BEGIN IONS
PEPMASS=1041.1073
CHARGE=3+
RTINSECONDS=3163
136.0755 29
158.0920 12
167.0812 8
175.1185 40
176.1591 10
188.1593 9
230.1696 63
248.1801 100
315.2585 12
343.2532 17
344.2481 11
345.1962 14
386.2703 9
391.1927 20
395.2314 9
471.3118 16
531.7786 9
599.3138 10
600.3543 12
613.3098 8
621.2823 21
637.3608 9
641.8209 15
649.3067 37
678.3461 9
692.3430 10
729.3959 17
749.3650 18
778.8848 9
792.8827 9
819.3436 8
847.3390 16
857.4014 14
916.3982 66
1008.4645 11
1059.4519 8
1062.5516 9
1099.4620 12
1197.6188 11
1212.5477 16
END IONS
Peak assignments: 175.1185: y1 +R | 391.1927: y3 +SE | 621.2823: y5 +TE | 386.2703: b1 +[TMT6plex]-R | 1062.5516: b8 | 531.7786: b8^2+ | 613.3098: b9^2+ +Y | 641.8209: b10^2+ +G | 692.3430: b11^2+ +T | 749.3650: b12^2+ +N | 792.8827: b13^2+ +S | 857.4014: b14^2+ +E | 158.0920: y1-17 | 819.3436: y7-98 | 916.3982: y8-98 | 637.3608: b4-17 | 136.0755: Y immonium | 230.1696: tag ion
Candidates, best first:
1. [TMT6plex]-RGPNYTSGYGTNSELS[Phospho]NPS[Phospho]ETESER, strong, 95%
Mods: a TMT 6/10/11-plex tag on the N-terminus, phosphorylation on S16 and phosphorylation on S19
Theoretical neutral mass: 3120.2914 Da
Matched intensity: 50%
Taxon: Homo sapiens
Residues whose order the peaks leave open: G2-G8, L15-E20, T21-E22, S23-E24

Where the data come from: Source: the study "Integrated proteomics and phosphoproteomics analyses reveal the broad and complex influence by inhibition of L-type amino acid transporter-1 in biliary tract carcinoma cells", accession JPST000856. The sample was obtained from Homo sapiens. Recorded for this sample: strain: KKU-213; material: biliary tract cancer cells; extract: IMAC phosphopeptide enrichment. Protease used: trypsin. Source instrument: Q Exactive.